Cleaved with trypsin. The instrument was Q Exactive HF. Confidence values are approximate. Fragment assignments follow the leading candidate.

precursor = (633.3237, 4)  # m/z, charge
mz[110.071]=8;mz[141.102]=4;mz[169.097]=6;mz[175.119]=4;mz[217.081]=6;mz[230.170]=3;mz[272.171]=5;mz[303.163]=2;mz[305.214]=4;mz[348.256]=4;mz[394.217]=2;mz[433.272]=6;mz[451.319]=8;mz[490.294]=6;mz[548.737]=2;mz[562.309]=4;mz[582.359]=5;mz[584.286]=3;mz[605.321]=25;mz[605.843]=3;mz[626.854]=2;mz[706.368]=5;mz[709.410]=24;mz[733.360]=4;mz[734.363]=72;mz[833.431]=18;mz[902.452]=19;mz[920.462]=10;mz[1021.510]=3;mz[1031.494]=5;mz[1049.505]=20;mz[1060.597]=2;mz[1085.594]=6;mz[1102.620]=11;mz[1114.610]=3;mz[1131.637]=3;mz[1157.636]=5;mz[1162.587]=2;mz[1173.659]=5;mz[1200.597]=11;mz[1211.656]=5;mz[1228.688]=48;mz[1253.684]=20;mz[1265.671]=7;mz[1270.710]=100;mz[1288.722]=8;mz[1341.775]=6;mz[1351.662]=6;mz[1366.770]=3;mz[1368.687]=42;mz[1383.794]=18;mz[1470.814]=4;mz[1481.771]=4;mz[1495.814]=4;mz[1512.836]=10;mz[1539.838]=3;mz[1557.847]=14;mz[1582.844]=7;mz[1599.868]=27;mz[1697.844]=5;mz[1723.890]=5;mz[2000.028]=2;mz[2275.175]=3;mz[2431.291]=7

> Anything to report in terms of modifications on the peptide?
Yes, the peptide is modified: a TMTpro tag on the N-terminus and phosphorylation on S15.

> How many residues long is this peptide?
Number of residues: 21.

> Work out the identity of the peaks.
175.119 = y(1) +R; 272.171 = y(2) +P; 709.410 = y(6); 1200.597 = y(10); 1368.687 = y(12) +PA; 1481.771 = y(13) +L; 1697.844 = y(15) +SE; 433.272 = b(2) +[TMTpro]-GA; 490.294 = b(3) +G; 605.321 = b(4) +D; 734.363 = b(5) +E; 833.431 = b(6) +V; 920.462 = b(7) +S; 1049.505 = b(8) +E; 1162.587 = b(9) +L; 1102.620 = y(10)-H3PO4; 1173.659 = y(11)-H3PO4; 1270.710 = y(12)-H3PO4; 1351.662 = y(12)-NH3; 1383.794 = y(13)-H3PO4; 1512.836 = y(14)-H3PO4; 1599.868 = y(15)-H3PO4; 2000.028 = y(19)-H3PO4; 902.452 = b(7)-H2O; 1031.494 = b(8)-H2O; 1723.890 = b(15)-H3PO4; 706.368 = a(5); 1021.510 = a(8); 141.102 = PA-CO internal; 169.097 = PA internal; 217.081 = SE internal; 305.214 = tag ion

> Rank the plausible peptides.
[TMTpro]-GAGDEVSELPAPARS[Phospho]PPRSPR [probable]

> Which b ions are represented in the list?
b2, b3, b4, b5, b6, b7, b8 and b9.

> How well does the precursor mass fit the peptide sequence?
The deviation from the calculated m/z of 633.3238 is -0.2 ppm.